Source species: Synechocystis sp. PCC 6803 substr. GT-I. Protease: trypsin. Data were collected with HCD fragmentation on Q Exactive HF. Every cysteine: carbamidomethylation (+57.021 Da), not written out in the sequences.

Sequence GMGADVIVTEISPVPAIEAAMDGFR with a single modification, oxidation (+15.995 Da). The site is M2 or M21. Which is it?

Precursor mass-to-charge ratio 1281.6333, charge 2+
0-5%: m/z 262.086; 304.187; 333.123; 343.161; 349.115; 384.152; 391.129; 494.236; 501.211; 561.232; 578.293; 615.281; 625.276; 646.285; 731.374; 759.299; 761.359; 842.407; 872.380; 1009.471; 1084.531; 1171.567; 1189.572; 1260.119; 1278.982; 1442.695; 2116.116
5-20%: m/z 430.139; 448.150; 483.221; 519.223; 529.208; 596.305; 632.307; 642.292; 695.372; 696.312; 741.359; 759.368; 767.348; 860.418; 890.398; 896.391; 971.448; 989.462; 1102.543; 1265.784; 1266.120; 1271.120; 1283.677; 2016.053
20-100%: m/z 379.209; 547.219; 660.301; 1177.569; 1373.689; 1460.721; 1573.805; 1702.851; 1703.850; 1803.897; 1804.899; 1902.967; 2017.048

With the modification at M2, the peptide reads GM[+15.9949]GADVIVTEISPVPAIEAAMDGFR. The signal assigned to y(13)+ at 1373.689, y(14)+ at 1460.721 and y(17)+ at 1803.897 is compatible with M2 and not with M21.

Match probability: 99%
Ions assigned:
mz,ion
262.086,b(3)+
333.123,b(4)+
343.161,internal GADV
379.209,y(3)+
384.152,b(5)-CH4SO+
391.129,internal M[+15.9949]GAD
430.139,b(5)-H2O+
448.150,b(5)+
483.221,b(6)-CH4SO+
494.236,y(4)+
519.223,a(6)+
529.208,b(6)-H2O+
547.219,b(6)+
596.305,b(7)-CH4SO+
625.276,y(5)+
632.307,a(7)+
642.292,b(7)-H2O+
660.301,b(7)+
695.372,b(8)-CH4SO+
696.312,y(6)+
731.374,a(8)+
741.359,b(8)-H2O+
759.368,b(8)+
767.348,y(7)+
842.407,b(9)-H2O+
860.418,b(9)+
896.391,y(8)+
971.448,b(10)-H2O+
989.462,b(10)+
1009.471,y(9)+
1084.531,b(11)-H2O+
1102.543,b(11)+
1171.567,b(12)-H2O+
1177.569,y(11)+
1189.572,b(12)+
1373.689,y(13)+
1460.721,y(14)+
1573.805,y(15)+
1702.851,y(16)+
1703.850,y(16)+ 13C
1803.897,y(17)+
1804.899,y(17)+ 13C
1902.967,y(18)+
2016.053,y(19)+
2017.048,y(19)+ 13C